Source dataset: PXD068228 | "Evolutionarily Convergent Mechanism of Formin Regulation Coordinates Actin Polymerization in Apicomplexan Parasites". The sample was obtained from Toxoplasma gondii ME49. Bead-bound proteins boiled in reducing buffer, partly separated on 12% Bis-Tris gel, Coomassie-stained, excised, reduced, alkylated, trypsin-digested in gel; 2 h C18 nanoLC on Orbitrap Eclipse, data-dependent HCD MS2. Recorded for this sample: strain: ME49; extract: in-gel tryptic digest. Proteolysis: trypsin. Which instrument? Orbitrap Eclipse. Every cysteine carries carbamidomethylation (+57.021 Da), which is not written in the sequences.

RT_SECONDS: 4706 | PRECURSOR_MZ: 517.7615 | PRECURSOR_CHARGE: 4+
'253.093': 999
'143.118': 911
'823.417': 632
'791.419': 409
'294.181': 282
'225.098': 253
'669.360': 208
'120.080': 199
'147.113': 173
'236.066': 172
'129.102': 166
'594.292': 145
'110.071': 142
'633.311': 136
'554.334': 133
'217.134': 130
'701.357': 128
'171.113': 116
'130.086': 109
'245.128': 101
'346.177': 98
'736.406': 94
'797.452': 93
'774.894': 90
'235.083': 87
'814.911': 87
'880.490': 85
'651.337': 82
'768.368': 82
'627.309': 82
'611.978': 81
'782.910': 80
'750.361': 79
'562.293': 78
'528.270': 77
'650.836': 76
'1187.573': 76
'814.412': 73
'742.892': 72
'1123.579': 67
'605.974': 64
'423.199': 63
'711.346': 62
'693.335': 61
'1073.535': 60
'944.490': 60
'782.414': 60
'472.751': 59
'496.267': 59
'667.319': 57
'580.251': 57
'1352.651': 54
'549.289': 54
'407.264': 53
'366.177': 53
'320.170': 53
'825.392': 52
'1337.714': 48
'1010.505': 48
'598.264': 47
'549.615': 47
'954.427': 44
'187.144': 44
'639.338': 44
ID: GLDHPFTLNEM(+15.99)KDFLFK - very high
Formula: C96H142N22O27S
Monoisotopic mass: 2067.0135 Da
Precursor mass error: +1.6 ppm
Intensity explained: 83%
Protein's organism: Toxoplasma gondii
Observed mass: 2067.017 Da
Order taken from the database: G1-L2, D3-H4
Fragment annotation: imm(H) = 110.071, imm(F) = 120.080, y1-H2O = 129.102, y1-NH3 = 130.086, a2 = 143.118, y1 = 147.113, b2 = 171.113, internal PF-CO = 217.134, internal DH-CO = 225.098, internal PF = 245.128, internal DH = 253.093, y2 = 294.181, internal PFT = 346.177, internal LDH = 366.177, y3 = 407.264, b4 = 423.199, y7++ = 472.751, y8-H2O++ = 528.270, y4 = 554.334, y9-CH4SO++ = 562.293, y9++ = 594.292, y15+++ = 633.311, y10++ = 650.836, y10++ isotope = 651.337, b6 = 667.319, y5 = 669.360, y11++ = 701.357, y12-CH4SO++ = 742.892, b7-H2O = 750.361, b7 = 768.368, y12++ = 774.894, y13-CH4SO++ = 791.419, y6 = 797.452, y13-H2O++ = 814.412, y13-NH3++ = 814.911, y13++ = 823.417, y7-CH4SO = 880.490, y7 = 944.490, y8 = 1073.535, y9-CH4SO = 1123.579, y9 = 1187.573, y11-CH4SO = 1337.714